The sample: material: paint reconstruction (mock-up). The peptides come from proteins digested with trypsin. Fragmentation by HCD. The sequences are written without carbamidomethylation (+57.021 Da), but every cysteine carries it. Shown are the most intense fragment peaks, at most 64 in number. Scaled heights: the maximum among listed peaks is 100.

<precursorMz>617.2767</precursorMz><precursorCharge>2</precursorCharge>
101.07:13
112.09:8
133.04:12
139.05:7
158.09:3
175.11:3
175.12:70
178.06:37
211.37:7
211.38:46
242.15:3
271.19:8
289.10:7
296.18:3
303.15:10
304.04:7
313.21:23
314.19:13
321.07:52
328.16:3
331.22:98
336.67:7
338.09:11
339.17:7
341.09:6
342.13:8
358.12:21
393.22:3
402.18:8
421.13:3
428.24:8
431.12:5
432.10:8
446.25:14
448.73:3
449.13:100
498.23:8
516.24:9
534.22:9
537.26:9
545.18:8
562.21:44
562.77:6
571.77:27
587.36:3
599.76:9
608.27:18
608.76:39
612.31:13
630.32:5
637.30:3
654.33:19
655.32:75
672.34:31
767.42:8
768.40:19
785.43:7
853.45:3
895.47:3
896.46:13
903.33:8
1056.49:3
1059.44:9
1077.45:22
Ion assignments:
m/z 175.12: y1
m/z 331.22: y2
m/z 446.25: y3
m/z 672.34: y5
m/z 336.67: y5 2+
m/z 785.43: y6
m/z 393.22: y6 2+
m/z 537.26: y8 2+
m/z 321.07: b2
m/z 449.13: b3
m/z 562.21: b4
m/z 903.33: b7
m/z 1059.44: b8
m/z 158.09: y1-NH3
m/z 313.21: y2-H2O
m/z 314.19: y2-NH3
m/z 428.24: y3-H2O
m/z 654.33: y5-H2O
m/z 655.32: y5-NH3
m/z 328.16: y5-NH3 2+
m/z 767.42: y6-H2O
m/z 768.40: y6-NH3
m/z 895.47: y7-H2O
m/z 896.46: y7-NH3
m/z 448.73: y7-NH3 2+
m/z 1056.49: y8-NH3
m/z 431.12: b3-H2O
m/z 432.10: b3-NH3
m/z 545.18: b4-NH3
m/z 133.04: a1
m/z 421.13: a3
m/z 534.22: a4
m/z 608.27: parent-H2O 2+
m/z 608.76: parent-NH3 2+
m/z 242.15: internal-QL
m/z 289.10: internal-CQ
m/z 342.13: internal-PED
m/z 402.18: internal-CQL
m/z 498.23: internal-PEDR
m/z 101.07: imm. Q
m/z 112.09: imm. R-NH3
Proposed sequence: CCQLPEDRR
P(correct): 99%
Mods: only the fixed ones | Chemical formula: C47H80N18O17S2 | Theoretical neutral mass: 1232.5390 Da | Matched intensity: 75% | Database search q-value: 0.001 | Protein match: Albumin (ALB, A0A8V0XJ14) | Protein positions: 465-473 | Organism: Gallus gallus | Neutral mass: 1232.539 Da | Residues the ladder does not order: P5-E6